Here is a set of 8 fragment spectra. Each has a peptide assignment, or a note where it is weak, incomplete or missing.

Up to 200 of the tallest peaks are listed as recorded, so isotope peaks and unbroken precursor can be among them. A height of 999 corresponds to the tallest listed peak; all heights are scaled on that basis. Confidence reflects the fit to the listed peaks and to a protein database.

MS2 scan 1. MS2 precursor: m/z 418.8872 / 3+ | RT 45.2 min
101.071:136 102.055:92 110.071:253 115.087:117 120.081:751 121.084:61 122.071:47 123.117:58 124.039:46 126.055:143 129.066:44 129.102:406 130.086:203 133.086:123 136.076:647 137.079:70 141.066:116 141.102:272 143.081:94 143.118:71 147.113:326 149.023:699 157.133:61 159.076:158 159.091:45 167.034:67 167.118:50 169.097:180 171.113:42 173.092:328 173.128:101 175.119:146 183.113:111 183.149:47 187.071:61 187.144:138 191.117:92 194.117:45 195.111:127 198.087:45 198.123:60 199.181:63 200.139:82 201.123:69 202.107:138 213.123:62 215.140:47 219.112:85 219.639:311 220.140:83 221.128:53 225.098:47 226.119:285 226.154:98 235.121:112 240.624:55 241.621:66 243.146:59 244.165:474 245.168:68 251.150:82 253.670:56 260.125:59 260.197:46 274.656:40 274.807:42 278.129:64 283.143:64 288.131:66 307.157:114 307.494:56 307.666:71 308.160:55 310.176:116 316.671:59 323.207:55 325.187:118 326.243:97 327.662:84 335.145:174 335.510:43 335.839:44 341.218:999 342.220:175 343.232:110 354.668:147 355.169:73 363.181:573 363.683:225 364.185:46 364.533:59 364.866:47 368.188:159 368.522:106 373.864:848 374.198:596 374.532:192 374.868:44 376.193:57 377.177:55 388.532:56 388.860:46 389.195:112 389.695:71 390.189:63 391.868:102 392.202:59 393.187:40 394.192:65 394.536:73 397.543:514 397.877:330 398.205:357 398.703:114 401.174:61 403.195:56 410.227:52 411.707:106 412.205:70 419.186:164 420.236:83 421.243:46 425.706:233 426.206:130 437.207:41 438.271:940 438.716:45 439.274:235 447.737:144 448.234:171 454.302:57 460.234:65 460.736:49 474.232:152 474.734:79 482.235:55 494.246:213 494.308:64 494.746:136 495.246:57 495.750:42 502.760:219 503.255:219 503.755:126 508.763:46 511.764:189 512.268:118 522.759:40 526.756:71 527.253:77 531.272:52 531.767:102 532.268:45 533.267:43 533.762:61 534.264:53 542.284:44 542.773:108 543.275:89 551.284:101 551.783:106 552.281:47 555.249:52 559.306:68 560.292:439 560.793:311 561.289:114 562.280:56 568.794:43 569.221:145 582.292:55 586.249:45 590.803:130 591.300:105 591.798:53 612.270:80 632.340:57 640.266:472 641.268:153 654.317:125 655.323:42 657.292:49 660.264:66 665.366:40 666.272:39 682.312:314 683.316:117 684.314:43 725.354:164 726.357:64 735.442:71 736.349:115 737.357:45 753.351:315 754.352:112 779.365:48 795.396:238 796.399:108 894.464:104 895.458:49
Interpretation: no peptide assigned

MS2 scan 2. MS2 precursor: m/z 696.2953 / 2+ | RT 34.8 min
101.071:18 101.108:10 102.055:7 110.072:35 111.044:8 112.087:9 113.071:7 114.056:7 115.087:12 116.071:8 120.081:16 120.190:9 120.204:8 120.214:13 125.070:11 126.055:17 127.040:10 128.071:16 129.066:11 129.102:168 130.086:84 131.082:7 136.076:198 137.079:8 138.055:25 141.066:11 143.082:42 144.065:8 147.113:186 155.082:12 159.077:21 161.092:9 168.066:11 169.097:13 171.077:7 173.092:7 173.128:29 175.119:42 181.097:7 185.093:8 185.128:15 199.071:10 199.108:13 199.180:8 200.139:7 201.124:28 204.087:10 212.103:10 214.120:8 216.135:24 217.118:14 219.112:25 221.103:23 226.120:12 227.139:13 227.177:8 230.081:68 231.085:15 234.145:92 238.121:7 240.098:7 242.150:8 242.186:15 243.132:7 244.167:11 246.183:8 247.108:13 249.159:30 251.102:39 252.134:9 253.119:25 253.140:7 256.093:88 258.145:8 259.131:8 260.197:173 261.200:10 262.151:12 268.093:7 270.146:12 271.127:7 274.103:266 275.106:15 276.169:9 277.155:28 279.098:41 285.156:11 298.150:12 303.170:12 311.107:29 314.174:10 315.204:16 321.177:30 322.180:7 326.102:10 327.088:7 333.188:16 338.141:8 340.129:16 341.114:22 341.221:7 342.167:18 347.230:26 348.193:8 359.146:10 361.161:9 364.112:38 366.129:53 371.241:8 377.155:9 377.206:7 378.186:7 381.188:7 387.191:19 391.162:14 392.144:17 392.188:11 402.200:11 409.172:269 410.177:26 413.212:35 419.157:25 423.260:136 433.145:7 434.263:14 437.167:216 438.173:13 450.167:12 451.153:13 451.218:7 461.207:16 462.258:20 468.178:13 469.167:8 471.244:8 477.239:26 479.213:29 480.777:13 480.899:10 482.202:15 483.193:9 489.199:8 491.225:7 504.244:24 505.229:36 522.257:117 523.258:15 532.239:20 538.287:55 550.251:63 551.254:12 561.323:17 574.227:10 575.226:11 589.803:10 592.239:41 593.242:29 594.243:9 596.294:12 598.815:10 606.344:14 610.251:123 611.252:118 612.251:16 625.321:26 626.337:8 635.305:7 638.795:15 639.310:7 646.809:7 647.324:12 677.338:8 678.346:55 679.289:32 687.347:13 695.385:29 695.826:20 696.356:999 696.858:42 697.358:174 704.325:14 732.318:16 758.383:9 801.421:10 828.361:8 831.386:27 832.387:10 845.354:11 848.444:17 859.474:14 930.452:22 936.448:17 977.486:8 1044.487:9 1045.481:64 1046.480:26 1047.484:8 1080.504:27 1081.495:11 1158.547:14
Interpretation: none found

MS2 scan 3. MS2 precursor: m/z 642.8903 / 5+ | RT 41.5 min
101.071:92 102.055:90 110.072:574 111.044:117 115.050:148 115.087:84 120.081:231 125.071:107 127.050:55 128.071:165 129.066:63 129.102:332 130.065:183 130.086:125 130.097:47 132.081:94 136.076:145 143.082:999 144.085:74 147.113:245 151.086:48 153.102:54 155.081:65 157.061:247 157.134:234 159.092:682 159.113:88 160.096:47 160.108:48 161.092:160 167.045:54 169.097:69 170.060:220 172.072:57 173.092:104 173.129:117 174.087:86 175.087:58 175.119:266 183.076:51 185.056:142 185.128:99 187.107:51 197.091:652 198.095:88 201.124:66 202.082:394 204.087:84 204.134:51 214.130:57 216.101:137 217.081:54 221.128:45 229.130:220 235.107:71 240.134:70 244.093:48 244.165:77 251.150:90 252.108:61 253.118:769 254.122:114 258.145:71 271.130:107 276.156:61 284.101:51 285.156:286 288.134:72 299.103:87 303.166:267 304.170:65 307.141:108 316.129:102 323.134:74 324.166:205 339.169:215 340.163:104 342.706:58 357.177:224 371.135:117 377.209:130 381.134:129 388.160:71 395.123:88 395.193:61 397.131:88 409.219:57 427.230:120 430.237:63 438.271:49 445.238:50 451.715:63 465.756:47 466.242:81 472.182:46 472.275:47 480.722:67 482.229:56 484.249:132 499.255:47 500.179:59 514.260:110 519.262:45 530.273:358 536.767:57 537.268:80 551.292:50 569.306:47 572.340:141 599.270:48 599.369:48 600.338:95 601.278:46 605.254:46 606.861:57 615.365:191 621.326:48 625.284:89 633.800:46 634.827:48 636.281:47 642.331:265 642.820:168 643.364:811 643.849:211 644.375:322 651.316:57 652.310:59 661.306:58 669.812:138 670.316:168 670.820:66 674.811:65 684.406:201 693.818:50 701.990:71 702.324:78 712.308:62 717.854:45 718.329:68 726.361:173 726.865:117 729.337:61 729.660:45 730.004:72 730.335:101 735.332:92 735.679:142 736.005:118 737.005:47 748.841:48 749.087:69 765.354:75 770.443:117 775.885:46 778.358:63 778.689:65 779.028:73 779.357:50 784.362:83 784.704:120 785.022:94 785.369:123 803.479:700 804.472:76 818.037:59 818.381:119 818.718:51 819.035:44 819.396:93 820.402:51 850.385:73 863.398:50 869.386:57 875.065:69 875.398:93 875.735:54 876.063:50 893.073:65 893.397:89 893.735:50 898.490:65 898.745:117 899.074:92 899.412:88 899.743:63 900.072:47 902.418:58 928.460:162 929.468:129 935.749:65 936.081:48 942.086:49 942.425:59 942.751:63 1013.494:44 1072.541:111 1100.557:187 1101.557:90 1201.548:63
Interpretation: unidentified

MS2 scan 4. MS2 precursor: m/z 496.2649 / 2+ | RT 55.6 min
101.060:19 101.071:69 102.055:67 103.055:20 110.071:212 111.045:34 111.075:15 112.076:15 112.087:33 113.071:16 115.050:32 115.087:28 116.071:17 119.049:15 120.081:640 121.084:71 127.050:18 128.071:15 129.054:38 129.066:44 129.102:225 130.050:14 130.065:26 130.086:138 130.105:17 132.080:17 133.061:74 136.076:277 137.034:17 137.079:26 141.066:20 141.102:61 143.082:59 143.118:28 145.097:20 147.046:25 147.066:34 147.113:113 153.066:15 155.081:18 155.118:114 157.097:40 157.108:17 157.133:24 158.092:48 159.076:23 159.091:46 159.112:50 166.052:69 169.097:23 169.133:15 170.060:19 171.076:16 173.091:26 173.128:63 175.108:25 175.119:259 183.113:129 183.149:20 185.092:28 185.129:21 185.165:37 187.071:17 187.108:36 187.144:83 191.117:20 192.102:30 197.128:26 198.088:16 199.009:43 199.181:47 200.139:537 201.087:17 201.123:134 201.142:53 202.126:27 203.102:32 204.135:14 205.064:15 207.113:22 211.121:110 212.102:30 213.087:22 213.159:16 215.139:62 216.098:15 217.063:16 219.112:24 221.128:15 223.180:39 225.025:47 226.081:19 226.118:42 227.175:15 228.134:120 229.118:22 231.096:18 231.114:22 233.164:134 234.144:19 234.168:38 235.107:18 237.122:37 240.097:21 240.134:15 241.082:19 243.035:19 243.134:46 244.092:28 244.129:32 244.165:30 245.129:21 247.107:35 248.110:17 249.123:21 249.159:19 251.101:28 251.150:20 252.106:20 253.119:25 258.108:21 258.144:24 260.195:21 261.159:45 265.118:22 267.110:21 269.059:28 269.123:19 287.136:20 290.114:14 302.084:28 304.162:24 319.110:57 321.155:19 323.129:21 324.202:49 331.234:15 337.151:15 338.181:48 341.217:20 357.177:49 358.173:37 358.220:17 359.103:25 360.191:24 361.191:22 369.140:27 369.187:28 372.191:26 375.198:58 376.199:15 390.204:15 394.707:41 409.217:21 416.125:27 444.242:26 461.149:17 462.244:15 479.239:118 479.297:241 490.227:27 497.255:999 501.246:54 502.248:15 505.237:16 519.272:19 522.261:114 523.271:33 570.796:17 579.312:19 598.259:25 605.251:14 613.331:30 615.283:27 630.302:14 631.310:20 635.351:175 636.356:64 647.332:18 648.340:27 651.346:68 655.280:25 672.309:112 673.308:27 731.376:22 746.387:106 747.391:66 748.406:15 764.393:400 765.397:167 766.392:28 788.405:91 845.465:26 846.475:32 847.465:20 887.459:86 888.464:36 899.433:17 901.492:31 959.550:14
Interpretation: LENLFGGNK
Reliability: fairly confident, 90%
Peak labels: imm E (102.055) | imm F (120.081) | imm F 13C (121.084) | y1-H2O (129.102) | y1-NH3 (130.086) | y1 (147.113) | a2 (215.139) | b2 (243.134) | y2-NH3 (244.129) | b3 (357.177) | y4-NH3 (358.173) | y4 (375.198) | y4 13C (376.199) | y5-NH3 (505.237) | y5 (522.261) | y6 (635.351) | y6 13C (636.356) | b7 (731.376)

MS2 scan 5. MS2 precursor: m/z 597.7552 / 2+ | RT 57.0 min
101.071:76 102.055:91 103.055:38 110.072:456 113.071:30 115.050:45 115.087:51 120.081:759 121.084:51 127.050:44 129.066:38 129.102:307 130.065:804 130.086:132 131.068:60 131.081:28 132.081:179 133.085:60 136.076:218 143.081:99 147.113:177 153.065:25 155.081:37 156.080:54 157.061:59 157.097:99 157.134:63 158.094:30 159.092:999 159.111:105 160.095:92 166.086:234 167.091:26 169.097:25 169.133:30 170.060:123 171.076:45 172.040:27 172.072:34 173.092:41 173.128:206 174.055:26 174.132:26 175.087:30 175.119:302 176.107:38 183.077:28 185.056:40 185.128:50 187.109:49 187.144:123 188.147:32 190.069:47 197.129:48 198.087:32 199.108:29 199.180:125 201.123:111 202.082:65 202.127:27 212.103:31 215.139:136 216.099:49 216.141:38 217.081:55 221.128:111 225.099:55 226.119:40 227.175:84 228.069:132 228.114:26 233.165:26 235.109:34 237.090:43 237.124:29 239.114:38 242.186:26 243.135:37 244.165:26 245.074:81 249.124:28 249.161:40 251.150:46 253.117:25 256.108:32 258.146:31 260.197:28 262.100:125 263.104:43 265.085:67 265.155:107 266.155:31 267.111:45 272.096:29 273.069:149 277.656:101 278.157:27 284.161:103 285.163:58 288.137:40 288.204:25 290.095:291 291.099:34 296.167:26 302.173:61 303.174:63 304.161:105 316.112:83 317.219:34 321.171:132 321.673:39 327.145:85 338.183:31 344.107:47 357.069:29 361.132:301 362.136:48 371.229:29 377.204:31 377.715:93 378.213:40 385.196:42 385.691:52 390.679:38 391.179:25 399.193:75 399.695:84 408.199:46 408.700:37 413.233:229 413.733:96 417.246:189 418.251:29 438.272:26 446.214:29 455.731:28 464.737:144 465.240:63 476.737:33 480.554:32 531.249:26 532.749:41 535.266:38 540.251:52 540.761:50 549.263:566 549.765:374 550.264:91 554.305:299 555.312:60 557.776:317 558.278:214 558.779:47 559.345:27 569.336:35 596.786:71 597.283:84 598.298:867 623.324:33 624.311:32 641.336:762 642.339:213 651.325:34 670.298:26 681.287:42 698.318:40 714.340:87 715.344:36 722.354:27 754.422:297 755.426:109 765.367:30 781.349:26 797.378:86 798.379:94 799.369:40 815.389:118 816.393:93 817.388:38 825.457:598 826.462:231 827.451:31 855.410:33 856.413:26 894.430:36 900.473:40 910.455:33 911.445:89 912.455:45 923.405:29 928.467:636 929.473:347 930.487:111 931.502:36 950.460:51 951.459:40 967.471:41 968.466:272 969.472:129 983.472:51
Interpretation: not identified

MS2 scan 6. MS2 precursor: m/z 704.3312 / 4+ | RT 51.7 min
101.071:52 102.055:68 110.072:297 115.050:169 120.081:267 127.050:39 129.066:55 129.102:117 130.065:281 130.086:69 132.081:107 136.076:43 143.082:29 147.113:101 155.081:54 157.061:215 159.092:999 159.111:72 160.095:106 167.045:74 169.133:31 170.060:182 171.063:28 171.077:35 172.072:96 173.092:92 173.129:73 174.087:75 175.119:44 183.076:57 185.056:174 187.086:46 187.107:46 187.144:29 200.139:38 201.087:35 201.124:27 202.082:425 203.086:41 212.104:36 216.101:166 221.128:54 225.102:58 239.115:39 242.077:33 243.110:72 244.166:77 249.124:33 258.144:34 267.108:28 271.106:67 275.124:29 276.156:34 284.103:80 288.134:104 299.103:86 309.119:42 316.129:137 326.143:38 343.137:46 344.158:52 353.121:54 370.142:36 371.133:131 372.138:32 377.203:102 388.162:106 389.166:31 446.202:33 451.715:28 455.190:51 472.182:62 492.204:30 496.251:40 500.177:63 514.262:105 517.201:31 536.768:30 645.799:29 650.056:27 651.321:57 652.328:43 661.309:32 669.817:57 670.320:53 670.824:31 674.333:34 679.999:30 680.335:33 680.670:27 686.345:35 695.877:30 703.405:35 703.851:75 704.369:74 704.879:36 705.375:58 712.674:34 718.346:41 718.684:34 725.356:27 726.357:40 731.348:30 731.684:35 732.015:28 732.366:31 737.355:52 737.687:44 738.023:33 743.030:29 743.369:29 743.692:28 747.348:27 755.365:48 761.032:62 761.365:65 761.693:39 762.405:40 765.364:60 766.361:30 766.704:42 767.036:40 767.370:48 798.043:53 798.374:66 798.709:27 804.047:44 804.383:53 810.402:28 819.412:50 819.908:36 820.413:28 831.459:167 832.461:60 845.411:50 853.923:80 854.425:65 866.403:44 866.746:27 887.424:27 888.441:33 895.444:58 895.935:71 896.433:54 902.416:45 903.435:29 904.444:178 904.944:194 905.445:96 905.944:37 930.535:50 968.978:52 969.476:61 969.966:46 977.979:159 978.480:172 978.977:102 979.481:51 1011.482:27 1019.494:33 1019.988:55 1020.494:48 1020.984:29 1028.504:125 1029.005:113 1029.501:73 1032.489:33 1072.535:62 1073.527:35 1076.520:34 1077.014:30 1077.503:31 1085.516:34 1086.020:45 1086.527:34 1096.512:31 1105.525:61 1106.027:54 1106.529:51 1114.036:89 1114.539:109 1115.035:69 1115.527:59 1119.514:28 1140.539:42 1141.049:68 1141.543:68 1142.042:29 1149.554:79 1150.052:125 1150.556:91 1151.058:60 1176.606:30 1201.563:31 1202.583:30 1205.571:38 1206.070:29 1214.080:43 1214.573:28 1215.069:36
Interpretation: not identified

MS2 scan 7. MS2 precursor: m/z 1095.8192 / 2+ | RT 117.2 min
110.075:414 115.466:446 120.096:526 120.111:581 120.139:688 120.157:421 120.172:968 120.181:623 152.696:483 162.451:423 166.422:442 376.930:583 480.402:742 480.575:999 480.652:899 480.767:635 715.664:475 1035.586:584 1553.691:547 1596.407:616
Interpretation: none found

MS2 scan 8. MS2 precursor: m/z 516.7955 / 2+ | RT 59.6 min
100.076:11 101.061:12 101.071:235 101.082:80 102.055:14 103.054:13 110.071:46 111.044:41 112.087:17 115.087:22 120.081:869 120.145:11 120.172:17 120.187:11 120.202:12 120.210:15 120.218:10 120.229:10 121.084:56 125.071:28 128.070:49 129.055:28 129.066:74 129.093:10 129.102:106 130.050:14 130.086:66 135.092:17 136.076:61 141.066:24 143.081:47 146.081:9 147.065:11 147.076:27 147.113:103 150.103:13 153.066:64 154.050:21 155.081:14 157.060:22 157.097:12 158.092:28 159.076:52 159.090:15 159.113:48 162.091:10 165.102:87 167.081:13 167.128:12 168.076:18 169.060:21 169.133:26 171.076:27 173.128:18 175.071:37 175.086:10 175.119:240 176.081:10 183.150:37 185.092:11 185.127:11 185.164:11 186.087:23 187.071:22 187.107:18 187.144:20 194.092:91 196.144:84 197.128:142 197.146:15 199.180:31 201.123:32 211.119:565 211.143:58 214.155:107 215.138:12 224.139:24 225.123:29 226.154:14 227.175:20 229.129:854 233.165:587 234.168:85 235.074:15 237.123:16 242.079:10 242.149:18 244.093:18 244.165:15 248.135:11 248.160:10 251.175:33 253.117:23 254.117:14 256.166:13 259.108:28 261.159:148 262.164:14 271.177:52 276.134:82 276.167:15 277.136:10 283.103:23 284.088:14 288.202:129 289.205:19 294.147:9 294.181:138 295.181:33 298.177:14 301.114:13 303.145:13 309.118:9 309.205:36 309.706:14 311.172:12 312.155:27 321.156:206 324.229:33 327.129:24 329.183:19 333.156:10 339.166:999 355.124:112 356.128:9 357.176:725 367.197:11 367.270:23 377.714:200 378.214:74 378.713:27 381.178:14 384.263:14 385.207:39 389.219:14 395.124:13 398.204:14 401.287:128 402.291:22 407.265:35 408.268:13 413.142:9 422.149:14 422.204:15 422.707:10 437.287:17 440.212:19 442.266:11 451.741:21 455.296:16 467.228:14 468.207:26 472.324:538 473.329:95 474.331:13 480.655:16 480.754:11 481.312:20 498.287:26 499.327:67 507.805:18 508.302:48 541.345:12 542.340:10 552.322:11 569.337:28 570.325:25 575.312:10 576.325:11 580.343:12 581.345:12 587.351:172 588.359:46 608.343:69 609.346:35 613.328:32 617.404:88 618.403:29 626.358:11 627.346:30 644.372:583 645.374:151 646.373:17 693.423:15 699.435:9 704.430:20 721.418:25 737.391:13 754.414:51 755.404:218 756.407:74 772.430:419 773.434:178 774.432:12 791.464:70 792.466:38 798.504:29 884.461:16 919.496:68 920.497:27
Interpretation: IFQEQVLR
Reliability: leaning, 75%
Competing matches: other [doubtful, 25%]
Peak labels: imm Q (101.071) | imm E (102.055) | imm R-NH3 (112.087) | imm F (120.081) | y1-NH3 (158.092) | y1 (175.119) | a2 (233.165) | a2 13C (234.168) | b2 (261.159) | b2 13C (262.164) | y2-NH3 (271.177) | y2 (288.202) | y2 13C (289.205) | internal-EQV-H2O (339.166) | internal-EQV (357.176) | y6-H2O^2+ (377.714) | y6-H2O^2+ 13C (378.214) | y6-H2O^2+ 13C2 (378.713) | b3 (389.219) | y7-NH3^2+ (451.741) | y5-H2O (626.358) | y5-NH3 (627.346) | y5 (644.372) | y5 13C (645.374) | y5 13C2 (646.373) | y6-H2O (754.414) | y6-NH3 (755.404) | y6-NH3 13C (756.407) | y6 (772.430) | y6 13C (773.434) | y6 13C2 (774.432) | y7 (919.496) | y7 13C (920.497)

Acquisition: This one is from Drosophila melanogaster. enzyme=trypsin. Precursors were fragmented using HCD; instrument: Q Exactive.